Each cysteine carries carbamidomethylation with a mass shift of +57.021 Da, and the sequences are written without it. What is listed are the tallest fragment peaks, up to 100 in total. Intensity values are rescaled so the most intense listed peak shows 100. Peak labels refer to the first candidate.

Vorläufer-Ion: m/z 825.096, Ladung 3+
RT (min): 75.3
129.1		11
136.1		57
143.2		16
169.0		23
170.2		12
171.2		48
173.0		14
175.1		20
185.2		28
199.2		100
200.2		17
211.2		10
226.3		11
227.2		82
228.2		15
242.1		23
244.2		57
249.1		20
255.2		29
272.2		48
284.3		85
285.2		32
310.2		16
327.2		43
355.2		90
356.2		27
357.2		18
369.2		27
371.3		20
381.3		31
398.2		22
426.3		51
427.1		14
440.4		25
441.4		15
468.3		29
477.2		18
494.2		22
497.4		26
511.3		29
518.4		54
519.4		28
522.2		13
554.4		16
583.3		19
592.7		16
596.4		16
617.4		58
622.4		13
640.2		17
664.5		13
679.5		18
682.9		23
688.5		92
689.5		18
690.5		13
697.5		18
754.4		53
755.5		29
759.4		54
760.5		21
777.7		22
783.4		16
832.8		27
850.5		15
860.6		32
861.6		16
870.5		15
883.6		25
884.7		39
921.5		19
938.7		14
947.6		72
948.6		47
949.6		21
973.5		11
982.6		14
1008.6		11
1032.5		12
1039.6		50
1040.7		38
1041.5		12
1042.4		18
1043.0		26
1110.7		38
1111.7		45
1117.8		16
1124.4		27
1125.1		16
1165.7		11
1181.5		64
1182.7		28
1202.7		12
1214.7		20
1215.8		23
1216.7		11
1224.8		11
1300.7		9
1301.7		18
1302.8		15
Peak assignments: 136.1 immonium Y; 175.1 y1; 199.2 a2; 227.2 b2; 255.2 y2-NH3; 272.2 y2; 371.3 y3; 477.2 b4; 518.4 y4; 617.4 y5; 688.5 y6; 689.5 y6 13C; 759.4 y7; 760.5 y7 13C; 777.7 y15^2+; 860.6 y8; 861.6 y8 13C; 884.7 b17-H2O^2+; 947.6 y9; 1039.6 b9-H2O; 1040.7 b9-H2O 13C; 1043.0 y20^2+ or b20-H2O^2+; 1117.8 y11; 1124.4 y21^2+; 1214.7 y12; 1301.7 y13; 1302.8 y13 13C
Suggested sequence: ILYSTVDQHDSPAVSTAAVFVPR, 0.99
Modifications: none | Formula: C111H173N29O35 | Theoretical neutral mass: 2472.2649 Da | Matched intensity: 38% | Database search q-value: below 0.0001 | Order not fixed by the main ion series: Y3-S4, T5-Q8, H9-D10, A13-V14

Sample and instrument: Sample: Mycolicibacterium smegmatis. Conditions of this sample: material: whole cells; medium: Middlebrook 7H9; time: mid-exponential phase (OD600 0.8); genotype: wild type. Digest: trypsin. Instrument: Orbitrap Fusion. Fragments were measured at unit resolution, so match them within 0.5 m/z.